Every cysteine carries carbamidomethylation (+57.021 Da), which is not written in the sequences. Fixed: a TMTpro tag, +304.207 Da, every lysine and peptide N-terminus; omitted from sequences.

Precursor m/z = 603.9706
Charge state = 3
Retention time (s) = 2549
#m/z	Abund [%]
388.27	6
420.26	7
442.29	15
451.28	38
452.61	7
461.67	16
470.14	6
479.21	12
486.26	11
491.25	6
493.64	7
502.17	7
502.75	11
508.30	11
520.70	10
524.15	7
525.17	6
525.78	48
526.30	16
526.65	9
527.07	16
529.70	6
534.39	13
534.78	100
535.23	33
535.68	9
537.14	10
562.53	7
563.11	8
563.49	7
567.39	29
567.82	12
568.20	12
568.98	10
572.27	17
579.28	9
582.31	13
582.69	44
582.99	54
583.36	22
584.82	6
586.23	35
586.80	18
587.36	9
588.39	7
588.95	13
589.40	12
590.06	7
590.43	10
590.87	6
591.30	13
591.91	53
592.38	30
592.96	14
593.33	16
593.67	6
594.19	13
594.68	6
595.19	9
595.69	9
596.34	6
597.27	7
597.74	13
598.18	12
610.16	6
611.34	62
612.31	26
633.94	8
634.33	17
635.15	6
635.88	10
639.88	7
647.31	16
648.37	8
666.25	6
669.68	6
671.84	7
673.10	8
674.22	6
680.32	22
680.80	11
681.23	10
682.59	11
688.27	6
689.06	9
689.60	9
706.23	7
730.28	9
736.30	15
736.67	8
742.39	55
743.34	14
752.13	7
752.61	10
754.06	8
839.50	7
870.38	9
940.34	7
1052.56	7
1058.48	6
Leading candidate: HM(ox)YSTQMCK [0.99]
Elemental formula: C64[13C]14H126N16[15N]4O22S3
Monoisotopic mass: 1808.8869 Da
Matched intensity: 31%
Protein match: Prostate and testis expressed 4 (PATE4, G7NCX6)
Residues: 62-70
Protein's organism: Macaca mulatta
Precursor neutral mass: 1808.890 Da
Order taken from the database: none
Fragment annotation: 420.26 -> b4++, 442.29 -> b1, 451.28 -> y1, 486.26 -> y5++, 525.78 -> b6-H2O++, 534.78 -> b6++, 589.40 -> b2, 598.18 -> prec-H2O+++, 611.34 -> y2, 612.31 -> y2 M+1, 680.32 -> b8++, 742.39 -> y3, 743.34 -> y3 M+1, 839.50 -> b4, 870.38 -> y4, 940.34 -> b5, 1058.48 -> y6

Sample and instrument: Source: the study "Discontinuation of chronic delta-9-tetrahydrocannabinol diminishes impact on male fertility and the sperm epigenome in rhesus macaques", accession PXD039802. The biological source of the sample is Macaca mulatta. The sample: run type: fraction series; material: seminal fluid; mixed conditions: pre-THC, moderate THC, heavy THC and post-discontinuation samples plus pooled reference. Proteolysis: trypsin. Measurements were performed with Orbitrap Fusion as the instrument. MS2 resolution: low (0.5 m/z tolerance).